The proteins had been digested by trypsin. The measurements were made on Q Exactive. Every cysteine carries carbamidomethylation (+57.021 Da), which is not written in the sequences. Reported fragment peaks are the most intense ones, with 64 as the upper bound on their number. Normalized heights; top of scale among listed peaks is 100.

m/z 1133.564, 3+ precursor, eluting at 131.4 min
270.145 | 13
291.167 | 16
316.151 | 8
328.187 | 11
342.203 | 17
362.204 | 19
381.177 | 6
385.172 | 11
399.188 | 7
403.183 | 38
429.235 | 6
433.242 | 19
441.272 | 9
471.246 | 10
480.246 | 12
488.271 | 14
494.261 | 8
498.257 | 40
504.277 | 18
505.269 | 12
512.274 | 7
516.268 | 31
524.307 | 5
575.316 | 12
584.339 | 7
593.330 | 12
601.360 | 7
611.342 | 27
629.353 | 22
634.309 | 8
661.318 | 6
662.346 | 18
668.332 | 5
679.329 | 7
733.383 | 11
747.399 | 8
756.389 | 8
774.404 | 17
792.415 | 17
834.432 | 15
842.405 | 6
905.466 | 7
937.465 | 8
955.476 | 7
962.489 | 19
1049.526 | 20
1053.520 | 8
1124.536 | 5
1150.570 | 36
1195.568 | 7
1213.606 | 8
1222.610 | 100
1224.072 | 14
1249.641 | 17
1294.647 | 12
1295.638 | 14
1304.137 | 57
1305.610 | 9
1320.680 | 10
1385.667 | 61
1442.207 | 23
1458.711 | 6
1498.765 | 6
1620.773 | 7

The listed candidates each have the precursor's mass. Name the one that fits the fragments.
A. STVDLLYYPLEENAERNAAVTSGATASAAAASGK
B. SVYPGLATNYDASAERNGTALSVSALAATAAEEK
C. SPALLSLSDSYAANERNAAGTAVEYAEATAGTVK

Choice A (STVDLLYYPLEENAERNAAVTSGATASAAAASGK).

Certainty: 99%
Fragment annotation: 291.167 y3, 362.204 y4, 433.242 y5, 504.277 y6, 575.316 y7, 662.346 y8, 733.383 y9, 834.432 y10, 905.466 y11, 962.489 y12, 1049.526 y13, 1150.570 y14, 1249.641 y15, 1320.680 y16, 1222.610 y26 2+, 1304.137 y27 2+, 1385.667 y28 2+, 1442.207 y29 2+, 1498.765 y30 2+, 403.183 b4, 516.268 b5, 629.353 b6, 792.415 b7, 955.476 b8, 1294.647 b11, 1213.606 y26-H2O 2+, 270.145 b3-H2O, 385.172 b4-H2O, 498.257 b5-H2O, 611.342 b6-H2O, 774.404 b7-H2O, 937.465 b8-H2O, 488.271 a5, 601.360 a6, 316.151 TVD internal, 328.187 VDL internal, 342.203 DLL internal, 429.235 TVDL internal, 441.272 VDLL internal, 505.269 DLLY internal